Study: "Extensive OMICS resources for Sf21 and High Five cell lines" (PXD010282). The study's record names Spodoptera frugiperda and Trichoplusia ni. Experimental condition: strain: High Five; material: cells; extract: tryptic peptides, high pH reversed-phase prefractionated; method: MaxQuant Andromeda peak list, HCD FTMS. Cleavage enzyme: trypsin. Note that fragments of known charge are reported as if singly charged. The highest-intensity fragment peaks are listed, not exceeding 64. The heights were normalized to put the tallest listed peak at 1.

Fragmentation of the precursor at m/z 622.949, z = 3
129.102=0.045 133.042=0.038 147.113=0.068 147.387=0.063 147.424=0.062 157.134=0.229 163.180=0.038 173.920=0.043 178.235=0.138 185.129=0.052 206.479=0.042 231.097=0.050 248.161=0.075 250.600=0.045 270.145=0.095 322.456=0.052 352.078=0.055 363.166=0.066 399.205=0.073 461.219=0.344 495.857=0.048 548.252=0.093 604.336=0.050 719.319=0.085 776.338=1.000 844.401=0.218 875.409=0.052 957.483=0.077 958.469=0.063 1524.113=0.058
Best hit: ALTETTQC(+57.02)SVGGNSPC(+57.02)GK
Match probability: 90%
Molecular formula: C73H123N23O30S2 | Calculated monoisotopic mass: 1865.8248 Da | Taxon: Trichoplusia ni | Measured neutral mass: 1865.825 Da | Order not fixed by the main ion series: A1-L2, T3-S9, G12-N13, P15-G17
Peak annotations:
776.338 → y8
461.219 → y4
157.134 → a2
548.252 → y5
719.319 → y7
147.113 → y1
185.129 → b2
875.409 → y9
231.097 → int TE
129.102 → y1-18
133.042 → imm. C(cam)